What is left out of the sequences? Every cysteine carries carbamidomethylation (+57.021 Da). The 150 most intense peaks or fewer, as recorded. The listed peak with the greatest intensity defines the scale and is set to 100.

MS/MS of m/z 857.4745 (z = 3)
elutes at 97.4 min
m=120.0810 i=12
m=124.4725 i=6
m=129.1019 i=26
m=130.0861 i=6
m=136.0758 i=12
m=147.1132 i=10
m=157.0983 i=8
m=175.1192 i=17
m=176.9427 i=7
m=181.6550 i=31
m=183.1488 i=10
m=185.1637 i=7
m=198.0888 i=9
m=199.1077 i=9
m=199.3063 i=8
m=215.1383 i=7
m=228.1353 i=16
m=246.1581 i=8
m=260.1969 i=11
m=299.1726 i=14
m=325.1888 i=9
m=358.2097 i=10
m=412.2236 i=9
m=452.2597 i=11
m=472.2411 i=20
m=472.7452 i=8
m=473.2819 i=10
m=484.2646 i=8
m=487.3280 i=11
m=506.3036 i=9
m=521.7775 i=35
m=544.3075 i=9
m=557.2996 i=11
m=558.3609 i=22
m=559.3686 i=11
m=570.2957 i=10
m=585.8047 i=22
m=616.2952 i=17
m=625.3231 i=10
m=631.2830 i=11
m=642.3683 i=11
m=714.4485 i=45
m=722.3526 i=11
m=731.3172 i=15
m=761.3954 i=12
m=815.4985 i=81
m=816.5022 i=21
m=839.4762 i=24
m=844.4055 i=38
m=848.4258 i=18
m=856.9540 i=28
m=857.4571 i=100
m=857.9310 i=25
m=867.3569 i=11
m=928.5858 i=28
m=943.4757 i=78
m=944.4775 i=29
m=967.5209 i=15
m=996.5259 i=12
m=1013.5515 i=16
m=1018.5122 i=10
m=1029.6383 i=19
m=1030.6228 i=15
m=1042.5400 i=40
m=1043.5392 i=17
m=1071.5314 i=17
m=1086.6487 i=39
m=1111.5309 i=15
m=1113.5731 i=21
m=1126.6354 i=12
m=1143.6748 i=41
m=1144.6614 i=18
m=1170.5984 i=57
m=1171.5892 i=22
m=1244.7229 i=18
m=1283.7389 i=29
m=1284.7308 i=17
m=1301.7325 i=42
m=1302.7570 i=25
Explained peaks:
129.1019  y1-H2O
130.0861  y1-NH3
147.1132  y1
157.0983  internal GV
215.1383  internal TI
228.1353  internal QV
260.1969  y2
299.1726  internal VAQ
472.2411  b9 2+
472.7452  b9 2+ iso1
487.3280  y4
521.7775  b10 2+
557.2996  b11 2+
558.3609  y5
559.3686  y5 iso1
585.8047  b12 2+
616.2952  b6
642.3683  y14-H2O 2+
714.4485  y7
731.3172  b7
815.4985  y8
816.5022  y8 iso1
844.4055  b8
928.5858  y9
943.4757  b9
944.4775  b9 iso1
1029.6383  y10
1042.5400  b10
1043.5392  b10 iso1
1086.6487  y11
1113.5731  b11
1126.6354  y12-NH3
1143.6748  y12
1170.5984  b12
1244.7229  y13
1283.7389  y14-H2O
1301.7325  y14
Likeliest peptide: DTDGKVDIVVAGVGTGGTITGVAQVIK 99%
Modifications: none; Elemental formula: C111H192N30O39; Matched intensity: 59%; Protein match: O-acetylserine sulfhydrylase (cysK1, P9WP55); Species: Mycobacterium tuberculosis; Order not fixed by the main ion series: D1-V6, G21-V22, Q24-V25

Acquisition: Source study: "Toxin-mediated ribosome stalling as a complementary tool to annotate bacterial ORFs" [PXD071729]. The sample comes from Mycobacterium tuberculosis H37Rv. The protein sample was treated with trypsin for digestion. Measurements were performed with Orbitrap Eclipse as the instrument.